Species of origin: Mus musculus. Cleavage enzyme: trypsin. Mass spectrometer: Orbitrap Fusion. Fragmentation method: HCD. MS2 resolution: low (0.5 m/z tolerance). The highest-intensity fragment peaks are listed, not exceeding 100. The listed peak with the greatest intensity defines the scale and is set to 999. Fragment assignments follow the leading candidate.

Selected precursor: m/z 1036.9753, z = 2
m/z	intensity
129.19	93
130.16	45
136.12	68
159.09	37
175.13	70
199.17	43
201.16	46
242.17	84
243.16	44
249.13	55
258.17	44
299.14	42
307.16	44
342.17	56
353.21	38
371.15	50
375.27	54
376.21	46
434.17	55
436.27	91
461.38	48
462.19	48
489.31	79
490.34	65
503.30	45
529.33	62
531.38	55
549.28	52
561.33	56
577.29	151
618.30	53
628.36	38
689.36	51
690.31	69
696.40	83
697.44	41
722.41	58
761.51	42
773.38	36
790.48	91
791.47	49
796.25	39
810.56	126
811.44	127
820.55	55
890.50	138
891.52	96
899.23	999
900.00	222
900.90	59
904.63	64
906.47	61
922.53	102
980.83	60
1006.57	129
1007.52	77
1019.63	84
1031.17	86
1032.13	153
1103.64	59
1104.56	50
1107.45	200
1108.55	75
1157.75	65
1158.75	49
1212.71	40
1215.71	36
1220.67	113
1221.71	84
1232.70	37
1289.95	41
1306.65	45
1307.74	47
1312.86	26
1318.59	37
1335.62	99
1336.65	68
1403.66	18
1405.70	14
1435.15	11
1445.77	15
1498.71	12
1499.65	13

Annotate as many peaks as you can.
mz,ion
175.13,y1 +R
375.27,y3 +LS
561.33,y5 +AD
689.36,y6 +Q
790.48,y7 +T
891.52,y8 +T
1006.57,y9 +D
1107.45,y10 +T
1220.67,y11 +L
1335.62,y12 +D
1498.71,y13 +Y
899.23,y17^2
773.38,y7-NH3
1318.59,y12-NH3
249.13,a2
136.12,immonium Y
791.47,y7+i
1007.52,y9+i
1108.55,y10+i
1221.71,y11+i
1336.65,y12+i
1499.65,y13+i

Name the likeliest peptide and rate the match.
EFPGSGYDLTDTTQADLSR
Reliability: confident, 99%
Runners-up: none

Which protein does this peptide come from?
Leucine-rich repeat and calponin homology domain-containing protein 2 (Lrch2, Q3UMG5), residues 110 to 128.